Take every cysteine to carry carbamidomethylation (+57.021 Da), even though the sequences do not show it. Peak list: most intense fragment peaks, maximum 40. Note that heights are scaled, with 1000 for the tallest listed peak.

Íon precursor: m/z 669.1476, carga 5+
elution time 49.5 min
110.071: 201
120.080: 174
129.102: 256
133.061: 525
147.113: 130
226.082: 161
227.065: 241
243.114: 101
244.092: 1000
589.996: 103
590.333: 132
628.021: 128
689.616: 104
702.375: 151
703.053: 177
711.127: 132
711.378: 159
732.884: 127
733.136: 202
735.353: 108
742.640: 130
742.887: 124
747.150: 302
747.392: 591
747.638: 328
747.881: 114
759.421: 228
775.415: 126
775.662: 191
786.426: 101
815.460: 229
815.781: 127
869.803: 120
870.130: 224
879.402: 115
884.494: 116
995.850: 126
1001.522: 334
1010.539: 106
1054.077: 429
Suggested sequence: DQLGSSFYSHLPELHIFQIKGEIANQLEK, 0.90
Mods: none; Formula: C152H233N39O46; Calculated mass: 3340.7092 Da; Precursor mass error: -2.3 ppm; Explained intensity: 55%; Cleavages seen: 11 of 28; Order taken from the database: D1-Q2, G4-F7, Y8-S9, H10-L11, P12-L14, H15-I16, F17-K20, G21-E22, A24-E28
What each peak is: 110.07 [Imm-H], 120.08 [Imm-F], 129.10 [y1-H2O+], 147.11 [y1+], 226.08 [b2-H2O+], 227.07 [b2-NH3+], 244.09 [b2+], 590.00 [y15+++], 590.33 [PELHI internal], 702.38 [y6+], 703.05 [y18+++], 759.42 [y13++], 786.43 [y20+++], 815.46 [y7+], 869.80 [y22+++], 870.13 [y22+++ iso1], 884.49 [y15++], 995.85 [y26+++], 1001.52 [y9+], 1054.08 [y18++]

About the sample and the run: The sample: run type: standard; material: synthetic tryptic peptide pool. Fragmentation by HCD; spectra measured on Orbitrap Fusion ETD. Source: synthetic peptides.